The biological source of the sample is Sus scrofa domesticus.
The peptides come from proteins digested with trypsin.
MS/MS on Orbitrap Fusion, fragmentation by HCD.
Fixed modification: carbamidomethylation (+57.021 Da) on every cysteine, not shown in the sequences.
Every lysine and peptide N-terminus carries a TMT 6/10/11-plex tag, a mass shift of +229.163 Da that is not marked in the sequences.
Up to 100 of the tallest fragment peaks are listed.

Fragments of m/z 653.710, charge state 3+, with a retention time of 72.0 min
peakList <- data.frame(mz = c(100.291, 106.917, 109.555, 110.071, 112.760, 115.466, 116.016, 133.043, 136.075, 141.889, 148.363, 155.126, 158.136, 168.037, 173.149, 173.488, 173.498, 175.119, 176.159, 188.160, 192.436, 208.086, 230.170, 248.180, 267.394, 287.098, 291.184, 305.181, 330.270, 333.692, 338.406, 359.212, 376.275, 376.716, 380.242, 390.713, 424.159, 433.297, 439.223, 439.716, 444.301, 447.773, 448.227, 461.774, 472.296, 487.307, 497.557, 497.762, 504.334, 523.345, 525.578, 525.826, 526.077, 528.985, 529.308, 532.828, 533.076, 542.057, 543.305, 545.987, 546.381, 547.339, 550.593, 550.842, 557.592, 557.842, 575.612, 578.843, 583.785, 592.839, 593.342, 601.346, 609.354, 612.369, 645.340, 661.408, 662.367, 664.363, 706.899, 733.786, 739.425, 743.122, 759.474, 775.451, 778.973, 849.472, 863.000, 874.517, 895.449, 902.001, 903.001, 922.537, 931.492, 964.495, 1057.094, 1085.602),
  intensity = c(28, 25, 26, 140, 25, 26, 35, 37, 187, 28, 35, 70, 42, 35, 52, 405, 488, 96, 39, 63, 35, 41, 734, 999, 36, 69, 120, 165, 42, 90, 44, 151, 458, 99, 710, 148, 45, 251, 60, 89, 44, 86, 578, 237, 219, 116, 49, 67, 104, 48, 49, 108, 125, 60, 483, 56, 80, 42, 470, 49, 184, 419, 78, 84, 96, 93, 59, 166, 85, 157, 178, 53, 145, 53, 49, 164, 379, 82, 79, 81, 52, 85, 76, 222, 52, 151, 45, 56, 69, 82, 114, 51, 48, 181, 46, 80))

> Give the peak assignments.
y1 376.275
y3 547.339
y4 662.367
y5 775.451
y6 874.517
b3 759.474
b3++ 380.242
b4 922.537
b4++ 461.774
b5 1085.602
b5++ 543.305
b6++ 592.839
b8++ 706.899
y4-NH3 645.340
internal-N[+0.9840]GN 287.098
Imm-Y 136.075
cleaved tag 230.170
b6++ isotope 593.342

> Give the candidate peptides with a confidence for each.
KGDYYVLN[+0.9840]GNK
ID confidence: 98%

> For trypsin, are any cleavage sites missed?
1 (after K1).

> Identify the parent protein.
Isovaleryl-CoA dehydrogenase, mitochondrial (KNSTRN, A0A8D1RIZ9), residues 328 to 338 (not unique: other genes encoding it, 3).

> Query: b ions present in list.
b3, b4, b5, b6 and b8.

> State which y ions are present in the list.
y1, y3, y4, y5 and y6.